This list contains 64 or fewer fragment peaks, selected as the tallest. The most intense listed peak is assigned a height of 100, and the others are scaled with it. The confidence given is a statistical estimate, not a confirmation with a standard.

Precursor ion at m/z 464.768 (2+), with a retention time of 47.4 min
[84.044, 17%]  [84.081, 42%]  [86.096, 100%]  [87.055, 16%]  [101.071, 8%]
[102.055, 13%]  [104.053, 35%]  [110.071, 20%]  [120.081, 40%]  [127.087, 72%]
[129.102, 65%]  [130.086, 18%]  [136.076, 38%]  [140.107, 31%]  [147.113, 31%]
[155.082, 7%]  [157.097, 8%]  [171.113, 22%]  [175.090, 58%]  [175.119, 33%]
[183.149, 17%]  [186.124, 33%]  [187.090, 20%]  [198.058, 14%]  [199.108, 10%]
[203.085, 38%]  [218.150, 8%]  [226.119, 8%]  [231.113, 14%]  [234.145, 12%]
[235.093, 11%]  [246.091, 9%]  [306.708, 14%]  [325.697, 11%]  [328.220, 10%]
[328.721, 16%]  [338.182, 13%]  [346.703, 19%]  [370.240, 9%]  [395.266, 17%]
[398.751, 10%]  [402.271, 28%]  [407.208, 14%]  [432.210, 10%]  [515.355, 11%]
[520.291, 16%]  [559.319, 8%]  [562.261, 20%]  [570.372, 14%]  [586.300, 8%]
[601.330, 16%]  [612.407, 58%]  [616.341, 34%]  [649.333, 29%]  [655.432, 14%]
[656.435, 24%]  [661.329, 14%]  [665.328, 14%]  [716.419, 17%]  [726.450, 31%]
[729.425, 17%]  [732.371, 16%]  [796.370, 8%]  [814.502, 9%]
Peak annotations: y1 +K = 147.11, y2 +A = 218.15, y3 +K[Propionyl] = 402.27, y4 +L = 515.36, y5 +P = 612.41, y5²⁺ = 306.71, y6 +N = 726.45, b2 +AM = 203.09, y1-H2O = 129.10, y1-NH3 = 130.09, a2 = 175.09, int. PLK[Propionyl] = 395.27, Imm-K-NH3 = 84.08, Imm-L/I = 86.10, Imm-N = 87.06, Imm-M = 104.05
Match: AMNPLK[Propionyl]AK
Chance of being right: 0.90
Not ruled out: none found
Elemental formula: C41H73N11O11S
Backbone bonds with an ion: 6 of 7
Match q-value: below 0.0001
Protein match: Myoferlin (MYOF, Q9NZM1)
Order not fixed by the main ion series: A1-M2

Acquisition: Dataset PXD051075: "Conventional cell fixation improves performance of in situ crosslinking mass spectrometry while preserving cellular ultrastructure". The study's record names Escherichia coli and Homo sapiens. The sample: strain: A549; material: cells; treatment: no fixation; dose: 1 mM labeling reagent; time: 30 min labeling; medium: Ham's F-12K with 10% FBS. The digesting enzyme was trypsin. Spectra were recorded on Orbitrap Eclipse using HCD fragmentation.